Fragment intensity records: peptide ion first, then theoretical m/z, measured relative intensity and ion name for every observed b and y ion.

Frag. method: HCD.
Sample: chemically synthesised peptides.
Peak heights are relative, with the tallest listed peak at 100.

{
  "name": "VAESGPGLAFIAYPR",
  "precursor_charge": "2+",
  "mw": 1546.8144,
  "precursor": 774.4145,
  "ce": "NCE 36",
  "mz": [171.113, 175.119, 272.172, 300.155, 387.187, 435.235, 506.272, 541.262, 552.814, 619.356, 766.425, 837.462, 950.546, 1007.567, 1104.620, 1161.641, 1248.674, 1377.716, 1448.753],
  "h": [53, 11, 39, 13, 3, 23, 37, 2, 3, 37, 61, 100, 20, 28, 81, 51, 48, 17, 4],
  "ion": ["b2", "y1", "y2", "b3", "b4", "y3", "y4", "b6", "y10^2", "y5", "y6", "y7", "y8", "y9", "y10", "y11", "y12", "y13", "y14"]
}

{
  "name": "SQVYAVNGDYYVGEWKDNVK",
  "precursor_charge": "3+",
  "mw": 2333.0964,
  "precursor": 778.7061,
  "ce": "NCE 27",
  "mz": [147.113, 216.098, 246.181, 315.166, 360.224, 475.251, 478.230, 549.267, 603.346, 619.314, 648.335, 700.846, 758.359, 786.870, 789.425, 843.892, 893.426, 918.468, 928.944, 930.434, 975.489, 1010.476, 1060.010, 1074.558, 1237.621, 1400.684, 1686.776],
  "h": [8, 100, 3, 40, 4, 6, 5, 6, 3, 4, 3, 5, 3, 13, 6, 37, 38, 3, 45, 7, 26, 74, 50, 9, 5, 7, 4],
  "ion": ["y1", "b2", "y2", "b3", "y3", "y4", "b4", "b5", "y5", "y10^2", "b6", "y11^2", "y12^2", "y13^2", "y6", "y14^2", "y15^2", "y7", "y16^2", "b16^2", "y8", "y17^2", "y18^2", "y9", "y10", "y11", "y14"]
}

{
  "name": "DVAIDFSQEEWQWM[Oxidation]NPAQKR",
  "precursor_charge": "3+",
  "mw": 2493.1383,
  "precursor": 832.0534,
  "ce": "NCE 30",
  "mz": [175.119, 215.103, 286.140, 300.185, 303.214, 399.224, 431.272, 502.310, 514.251, 523.764, 587.793, 599.362, 661.319, 680.833, 713.405, 745.354, 809.875, 860.441, 873.904, 917.420, 990.955, 1046.520, 1048.468, 1105.010, 1140.529, 1174.579, 1360.658, 1489.700, 1618.743],
  "h": [15, 100, 88, 1, 11, 7, 5, 4, 2, 4, 2, 28, 3, 8, 17, 7, 9, 10, 9, 27, 25, 17, 56, 19, 19, 13, 9, 4, 3],
  "ion": ["y1", "b2", "b3", "y5^2", "y2", "b4", "y3", "y4", "b5", "y8^2", "y9^2", "y5", "b6", "y10^2", "y6", "y11^2", "y12^2", "y7", "y13^2", "y14^2", "y15^2", "y8", "y16^2", "y17^2", "y18^2", "y9", "y10", "y11", "y12"]
}

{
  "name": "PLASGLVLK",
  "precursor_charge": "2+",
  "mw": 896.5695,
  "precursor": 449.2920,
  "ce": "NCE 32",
  "mz": [147.113, 211.144, 260.197, 282.181, 359.265, 369.213, 426.235, 529.371, 539.319, 616.403, 638.387, 687.440, 751.471, 800.524],
  "h": [17, 38, 20, 11, 7, 2, 3, 6, 13, 20, 7, 100, 1, 49],
  "ion": ["y1", "b2", "y2", "b3", "y3", "b4", "b5", "y5", "b6", "y6", "b7", "y7", "b8", "y8"]
}

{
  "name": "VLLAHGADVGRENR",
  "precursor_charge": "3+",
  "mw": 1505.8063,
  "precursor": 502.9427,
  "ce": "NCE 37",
  "mz": [175.119, 213.160, 289.162, 326.244, 365.701, 418.204, 423.215, 458.733, 487.244, 555.774, 591.292, 631.327, 647.834, 704.376, 730.395, 777.425, 973.481],
  "h": [33, 61, 35, 11, 100, 3, 4, 9, 97, 98, 96, 2, 96, 13, 27, 4, 7],
  "ion": ["y1", "b2", "y2", "b3", "y6^2", "y3", "y7^2", "y8^2", "y9^2", "y10^2", "y11^2", "y5", "y12^2", "y13^2", "y6", "b8", "y9"]
}

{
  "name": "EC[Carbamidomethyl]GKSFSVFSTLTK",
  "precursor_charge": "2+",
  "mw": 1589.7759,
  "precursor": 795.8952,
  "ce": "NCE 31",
  "mz": [147.113, 248.160, 290.081, 347.102, 361.245, 448.203, 462.292, 475.197, 521.737, 549.324, 562.229, 622.848, 651.359, 672.319, 696.393, 709.297, 731.374, 795.461, 882.493, 895.398, 1029.562, 1042.466, 1116.594, 1129.498, 1230.546, 1244.688, 1301.710, 1343.630, 1444.678],
  "h": [38, 94, 43, 11, 31, 2, 26, 9, 5, 43, 19, 11, 26, 1, 51, 11, 38, 20, 51, 12, 42, 5, 100, 3, 5, 8, 29, 3, 2],
  "ion": ["y1", "y2", "b2", "b3", "y3", "b8^2", "y4", "b4", "b9^2", "y5", "b5", "y11^2", "y12^2", "b12^2", "y6", "b6", "y13^2", "y7", "y8", "b8", "y9", "b9", "y10", "b10", "b11", "y11", "y12", "b12", "b13"]
}

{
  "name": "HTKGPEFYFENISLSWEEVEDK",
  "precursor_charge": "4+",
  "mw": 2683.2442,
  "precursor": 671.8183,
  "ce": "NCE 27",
  "mz": [147.113, 262.140, 467.711, 480.732, 490.251, 554.267, 618.788, 619.293, 650.326, 675.809, 732.351, 748.336, 775.867, 875.925, 934.415, 1021.447, 1134.531, 1221.563],
  "h": [14, 7, 9, 16, 15, 15, 42, 34, 12, 100, 24, 45, 30, 13, 56, 67, 24, 29],
  "ion": ["y1", "y2", "y7^2", "b8^2", "y4", "b9^2", "b10^2", "y5", "b6", "b11^2", "b12^2", "y6", "b13^2", "b15^2", "y7", "y8", "y9", "y10"]
}

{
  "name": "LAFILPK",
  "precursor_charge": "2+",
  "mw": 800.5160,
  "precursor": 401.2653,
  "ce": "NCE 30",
  "mz": [147.113, 185.128, 244.166, 332.197, 357.250, 470.334, 617.402, 688.439],
  "h": [13, 28, 100, 21, 30, 6, 45, 40],
  "ion": ["y1", "b2", "y2", "b3", "y3", "y4", "y5", "y6"]
}

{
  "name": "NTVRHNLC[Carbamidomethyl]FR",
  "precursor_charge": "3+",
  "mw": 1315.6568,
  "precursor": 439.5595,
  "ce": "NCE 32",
  "mz": [175.119, 216.098, 241.613, 298.155, 304.667, 322.187, 355.176, 361.688, 418.230, 423.706, 471.267, 482.218, 498.246, 501.756, 551.290, 595.302, 601.814, 608.326, 709.345, 722.369, 846.404],
  "h": [27, 10, 2, 4, 9, 29, 2, 11, 1, 15, 12, 79, 5, 35, 100, 36, 78, 15, 28, 5, 16],
  "ion": ["y1", "b2", "y3^2", "y4^2", "b5^2", "y2", "y5^2", "b6^2", "b7^2", "y6^2", "b4", "y3", "b8^2", "y7^2", "y8^2", "y4", "y9^2", "b5", "y5", "b6", "y6"]
}

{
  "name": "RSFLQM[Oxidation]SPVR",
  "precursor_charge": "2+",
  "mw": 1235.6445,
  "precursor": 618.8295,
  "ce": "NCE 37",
  "mz": [175.119, 244.140, 274.187, 316.679, 371.240, 390.197, 391.209, 433.713, 458.272, 504.293, 632.352, 779.387, 846.450, 866.419, 963.472, 993.519, 1062.540, 1080.551],
  "h": [100, 4, 3, 4, 25, 4, 5, 2, 15, 11, 15, 4, 2, 8, 2, 2, 3, 3],
  "ion": ["y1", "b2", "y2", "b5^2", "y3", "b6^2", "b3", "b7^2", "y4", "b4", "b5", "b6", "y7", "b7", "b8", "y8", "b9", "y9"]
}

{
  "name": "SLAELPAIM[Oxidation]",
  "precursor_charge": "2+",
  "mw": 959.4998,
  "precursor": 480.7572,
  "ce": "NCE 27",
  "mz": [166.053, 201.123, 272.160, 279.137, 350.174, 401.203, 447.227, 514.287, 560.311, 682.377, 760.391, 795.461],
  "h": [100, 31, 14, 23, 6, 17, 94, 11, 16, 14, 9, 9],
  "ion": ["y1", "b2", "b3", "y2", "y3", "b4", "y4", "b5", "y5", "b7", "y7", "b8"]
}

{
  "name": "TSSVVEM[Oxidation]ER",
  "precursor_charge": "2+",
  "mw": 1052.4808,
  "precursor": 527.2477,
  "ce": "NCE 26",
  "mz": [175.119, 189.087, 276.119, 340.158, 375.187, 433.208, 451.197, 476.724, 580.240, 679.308, 778.376, 865.408, 952.440],
  "h": [4, 30, 5, 13, 5, 12, 7, 5, 46, 100, 29, 67, 5],
  "ion": ["y1", "b2", "b3", "y5^2", "b4", "y7^2", "y3", "y8^2", "y4", "y5", "y6", "y7", "y8"]
}